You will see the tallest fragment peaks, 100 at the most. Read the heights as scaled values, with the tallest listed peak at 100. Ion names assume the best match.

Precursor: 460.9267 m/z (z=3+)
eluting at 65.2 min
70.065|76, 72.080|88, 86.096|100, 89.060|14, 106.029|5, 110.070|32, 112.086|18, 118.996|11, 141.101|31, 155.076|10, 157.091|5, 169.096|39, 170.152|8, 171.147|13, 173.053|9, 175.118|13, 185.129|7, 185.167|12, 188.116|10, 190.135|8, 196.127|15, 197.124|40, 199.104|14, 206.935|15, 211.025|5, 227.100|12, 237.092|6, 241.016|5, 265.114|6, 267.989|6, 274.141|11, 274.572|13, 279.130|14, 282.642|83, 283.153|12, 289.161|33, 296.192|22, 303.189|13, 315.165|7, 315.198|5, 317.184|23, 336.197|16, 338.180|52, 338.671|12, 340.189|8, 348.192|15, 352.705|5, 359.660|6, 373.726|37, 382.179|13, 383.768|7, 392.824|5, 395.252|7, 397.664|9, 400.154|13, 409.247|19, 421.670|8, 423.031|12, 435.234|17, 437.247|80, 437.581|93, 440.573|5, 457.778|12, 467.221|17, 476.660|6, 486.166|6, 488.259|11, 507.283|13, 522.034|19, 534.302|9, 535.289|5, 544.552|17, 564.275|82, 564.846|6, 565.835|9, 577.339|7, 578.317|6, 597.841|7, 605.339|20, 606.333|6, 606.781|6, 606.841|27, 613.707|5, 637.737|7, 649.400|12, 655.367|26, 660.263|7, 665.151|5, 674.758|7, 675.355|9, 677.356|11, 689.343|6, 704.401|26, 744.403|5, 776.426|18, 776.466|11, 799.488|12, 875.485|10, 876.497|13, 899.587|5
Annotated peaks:
175.118 → y1
338.180 → y2
467.221 → y3
564.275 → y4
282.642 → y4^2
677.356 → y5
776.426 → y6
875.485 → y7
606.841 → y10^2
655.367 → y11^2
437.247 → y11^3
169.096 → b2
605.339 → b6
704.401 → b7
352.705 → b7^2
409.247 → b8^2
457.778 → b9^2
597.841 → y10-H2O^2
488.259 → b5-H2O
799.488 → b8-H2O
141.101 → a2
577.339 → a6
227.100 → int PE
435.234 → int PSLH
534.302 → int PSLHV
70.065 → imm(P)
72.080 → imm(V)
86.096 → imm(L/I)
110.070 → imm(H)
112.086 → imm(R-NH3)
437.581 → y11^3 M+1
Candidates, best first:
1. APSLHVVLPEYR | very strong, 99%
Modified residues: none
Monoisotopic mass: 1379.7561 Da
Explained intensity: 59%
Cleavages seen: 9 of 11
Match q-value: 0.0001
Source protein: Cytochrome C biogenesis protein (dsbD, I3R403)
Protein positions: 112-123
Protein's organism: Haloferax mediterranei
Neutral mass: 1379.758 Da
Residues the ladder does not order: S3-H5

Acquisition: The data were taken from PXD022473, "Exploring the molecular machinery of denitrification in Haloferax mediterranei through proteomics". Material from Haloferax mediterranei ATCC 33500 was analysed. Conditions of this sample: strain: R-4 (ATCC 33500); material: membrane fraction (detergent micelles); genotype: wild type; treatment: anaerobic with 50 mM nitrate (denitrifying); time: 6 days anaerobic incubation; medium: 20% salt water with 0.5% yeast extract; extract: Triton X-100 solubilised membrane proteins; method: reversed-phase peptide LC, positive ESI QTOF, Auto MS/MS. Protein cleavage by trypsin. Which fragmentation method? CID.